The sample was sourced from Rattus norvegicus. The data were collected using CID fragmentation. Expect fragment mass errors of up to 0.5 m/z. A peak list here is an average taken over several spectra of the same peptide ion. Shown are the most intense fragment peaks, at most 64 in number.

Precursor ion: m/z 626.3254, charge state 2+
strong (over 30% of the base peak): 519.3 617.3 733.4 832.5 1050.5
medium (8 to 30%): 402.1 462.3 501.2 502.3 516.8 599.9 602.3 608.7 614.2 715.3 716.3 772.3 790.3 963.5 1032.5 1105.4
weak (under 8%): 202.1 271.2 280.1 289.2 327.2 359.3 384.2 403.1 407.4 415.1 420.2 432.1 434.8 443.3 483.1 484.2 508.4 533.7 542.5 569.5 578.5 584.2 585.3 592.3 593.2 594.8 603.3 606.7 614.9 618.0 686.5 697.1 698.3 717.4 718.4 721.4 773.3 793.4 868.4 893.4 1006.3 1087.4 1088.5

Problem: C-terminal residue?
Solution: Lysine, K.

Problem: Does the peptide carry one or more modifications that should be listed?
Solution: No, none.

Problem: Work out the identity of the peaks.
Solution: y3 +LVK at 359.3 | y4 +C at 462.3 | y5 +G at 519.3 | y7 +TL at 733.4 | y8 +V at 832.5 | y9 +M at 963.5 | y10 +S at 1050.5 | b2 +SN at 202.1 | b3 +S at 289.2 | b4 +M at 420.2 | b8 at 790.3 | b9 +C at 893.4 | b11 +LV at 1105.4 | y10-H2O at 1032.5 | y10-H2O^2+ at 516.8 | b3-H2O at 271.2 | b4-H2O at 402.1 | b5-H2O at 501.2 | b6-H2O at 602.3 | b7-H2O at 715.3 | b8-H2O at 772.3 | a6 at 592.3 | precursor-H2O^2+ at 617.3

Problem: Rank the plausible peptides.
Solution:
1. SNSMVTLGCLVK (confidence 0.99)

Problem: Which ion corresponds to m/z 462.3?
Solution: The annotation at m/z 462.3 is y4, which stands for the last 4 residues (CLVK), charge 1+.

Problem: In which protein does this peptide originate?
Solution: Ig gamma-2A chain C region (Igg-2a, P20760), residues 19 to 30 (shared; other genes: 1).

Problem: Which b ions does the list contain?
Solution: b2, b3, b4, b8, b9 and b11.